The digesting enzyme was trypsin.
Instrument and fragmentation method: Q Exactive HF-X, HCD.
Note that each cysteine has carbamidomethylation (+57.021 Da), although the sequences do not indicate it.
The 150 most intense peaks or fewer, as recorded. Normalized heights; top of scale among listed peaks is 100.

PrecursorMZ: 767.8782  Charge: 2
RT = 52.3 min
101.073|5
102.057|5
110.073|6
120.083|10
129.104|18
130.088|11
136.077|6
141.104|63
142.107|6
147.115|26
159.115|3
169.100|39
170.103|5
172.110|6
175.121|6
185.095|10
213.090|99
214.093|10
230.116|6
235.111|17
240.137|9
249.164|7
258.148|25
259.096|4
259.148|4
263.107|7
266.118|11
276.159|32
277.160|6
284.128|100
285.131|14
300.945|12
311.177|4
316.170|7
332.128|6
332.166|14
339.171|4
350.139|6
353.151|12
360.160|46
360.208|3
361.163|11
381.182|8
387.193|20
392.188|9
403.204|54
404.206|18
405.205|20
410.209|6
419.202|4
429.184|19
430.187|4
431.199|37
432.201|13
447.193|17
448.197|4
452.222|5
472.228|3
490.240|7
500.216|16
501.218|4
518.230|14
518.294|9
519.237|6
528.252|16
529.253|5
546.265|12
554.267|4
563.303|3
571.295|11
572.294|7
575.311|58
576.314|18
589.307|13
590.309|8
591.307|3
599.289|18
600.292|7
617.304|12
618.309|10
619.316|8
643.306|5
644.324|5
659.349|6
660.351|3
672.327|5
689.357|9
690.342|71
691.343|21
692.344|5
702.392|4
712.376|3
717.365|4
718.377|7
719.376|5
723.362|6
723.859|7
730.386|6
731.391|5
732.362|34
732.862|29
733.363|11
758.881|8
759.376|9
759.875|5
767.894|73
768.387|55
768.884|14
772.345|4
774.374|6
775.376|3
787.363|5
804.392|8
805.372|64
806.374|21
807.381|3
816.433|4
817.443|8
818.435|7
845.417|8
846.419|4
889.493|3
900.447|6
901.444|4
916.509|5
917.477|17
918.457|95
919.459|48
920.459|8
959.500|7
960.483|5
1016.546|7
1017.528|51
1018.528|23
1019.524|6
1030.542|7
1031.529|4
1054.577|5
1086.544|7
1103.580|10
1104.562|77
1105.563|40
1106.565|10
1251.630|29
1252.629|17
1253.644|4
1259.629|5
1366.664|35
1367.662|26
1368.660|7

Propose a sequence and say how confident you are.
  APDFSVLDN[Deamidated]GLEEK, 0.99

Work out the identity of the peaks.
- Imm-E, 102.057
- Imm-F, 120.083
- y1-H2O, 129.104
- y1-NH3, 130.088
- a2, 141.104
- a2+i, 142.107
- y1, 147.115
- b2, 169.100
- b2+i, 170.103
- PD-CO internal, 185.095
- PD internal, 213.090
- PD internal+i, 214.093
- FS internal, 235.111
- y2-H2O, 258.148
- EE internal, 259.096
- DF internal, 263.107
- b3-H2O, 266.118
- y2, 276.159
- y2+i, 277.160
- b3, 284.128
- b3+i, 285.131
- DFS-H2O internal, 332.128
- DFS internal, 350.139
- PDF internal, 360.160
- PDF internal+i, 361.163
- y3-H2O, 387.193
- a4, 403.204
- a4+i, 404.206
- y3, 405.205
- b4, 431.199
- b4+i, 432.201
- PDFS internal, 447.193
- PDFS internal+i, 448.197
- a5, 490.240
- b5-H2O, 500.216
- b5-H2O+i, 501.218
- b5, 518.230
- y4, 518.294
- b5+i, 519.237
- PDFSV internal, 546.265
- y5, 575.311
- y5+i, 576.314
- a6, 589.307
- a6+i, 590.309
- a6+2i, 591.307
- b6-H2O, 599.289
- b6-H2O+i, 600.292
- b6, 617.304
- PDFSVL internal, 659.349
- PDFSVL internal+i, 660.351
- y6-H2O, 672.327
- y6, 690.342
- y6+i, 691.343
- y6+2i, 692.344
- a7, 702.392
- b7-H2O, 712.376
- y13-H2O²⁺, 723.362
- y13-H2O²⁺+i, 723.859
- b7, 730.386
- b7+i, 731.391
- y13²⁺, 732.362
- y13²⁺+i, 732.862
- y13²⁺+2i, 733.363
- prec-H2O²⁺, 758.881
- prec-H2O²⁺+i, 759.376
- prec-H2O²⁺+2i, 759.875
- y7-H2O, 787.363
- y7, 805.372
- y7+i, 806.374
- y7+2i, 807.381
- b8, 845.417
- b8+i, 846.419
- y8-H2O, 900.447
- y8-H2O+i, 901.444
- y8, 918.457
- y8+i, 919.459
- y8+2i, 920.459
- y9, 1017.528
- y9+i, 1018.528
- y9+2i, 1019.524
- y10-H2O, 1086.544
- y10, 1104.562
- y10+i, 1105.563
- y10+2i, 1106.565
- y11, 1251.630
- y11+i, 1252.629
- y12, 1366.664
- y12+i, 1367.662
- y12+2i, 1368.660